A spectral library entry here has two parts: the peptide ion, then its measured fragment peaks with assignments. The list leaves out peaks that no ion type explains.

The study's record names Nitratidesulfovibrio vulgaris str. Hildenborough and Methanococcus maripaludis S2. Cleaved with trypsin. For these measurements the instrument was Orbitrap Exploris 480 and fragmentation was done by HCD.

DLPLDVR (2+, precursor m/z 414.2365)
```
158.093/2.2 [y1-NH3]
175.120/7.0 [y1]
183.150/17.6 [int LP-CO]
201.124/94.1 [a2]
211.145/5.9 [int LP]
229.119/8.2 [b2]
274.188/63.0 [y2]
300.180/92.8 [y5(2+)]
326.172/11.9 [b3]
372.188/1.6 [y3-NH3]
389.216/26.8 [y3]
425.241/1.5 [int PLDV]
502.300/35.4 [y4]
581.342/1.7 [y5-H2O]
582.325/3.5 [y5-NH3]
599.353/100.0 [y5]
```
Assignment confidence: 99%